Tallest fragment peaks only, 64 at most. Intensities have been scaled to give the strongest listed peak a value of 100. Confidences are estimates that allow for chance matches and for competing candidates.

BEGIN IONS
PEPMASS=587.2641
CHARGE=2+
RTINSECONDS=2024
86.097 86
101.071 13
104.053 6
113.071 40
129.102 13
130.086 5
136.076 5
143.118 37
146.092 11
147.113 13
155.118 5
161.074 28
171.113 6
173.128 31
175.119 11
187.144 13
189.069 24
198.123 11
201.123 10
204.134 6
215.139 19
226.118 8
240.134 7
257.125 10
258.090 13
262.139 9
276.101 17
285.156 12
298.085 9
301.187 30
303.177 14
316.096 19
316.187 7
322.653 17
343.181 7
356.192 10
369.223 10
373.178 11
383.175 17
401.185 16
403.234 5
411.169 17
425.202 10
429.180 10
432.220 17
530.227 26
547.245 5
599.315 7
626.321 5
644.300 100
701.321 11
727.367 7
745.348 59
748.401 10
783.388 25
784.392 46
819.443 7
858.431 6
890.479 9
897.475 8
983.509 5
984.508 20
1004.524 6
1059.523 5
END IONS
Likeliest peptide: C(+39.99)ATITPDEQR (likely, 70%)
Precursor neutral mass: 1172.514 Da
Fragment assignments: 86.097 L/I immonium, 101.071 Q immonium, 175.119 y1, 298.085 b3-H2O, 303.177 y2, 316.096 b3, 316.187 int. TIT, 322.653 y5++, 373.178 y6++, 401.185 a4, 411.169 b4-H2O, 429.180 b4, 432.220 y3, 530.227 b5, 547.245 y4, 644.300 y5, 745.348 y6, 858.431 y7

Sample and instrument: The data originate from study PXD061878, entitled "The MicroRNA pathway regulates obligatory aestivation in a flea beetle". The material is from Psylliodes chrysocephalus. Recorded for this sample: material: whole body, adult females (pool of 4). For digestion, trypsin was used. The measurements used Q Exactive as the mass spectrometer and HCD for fragmentation.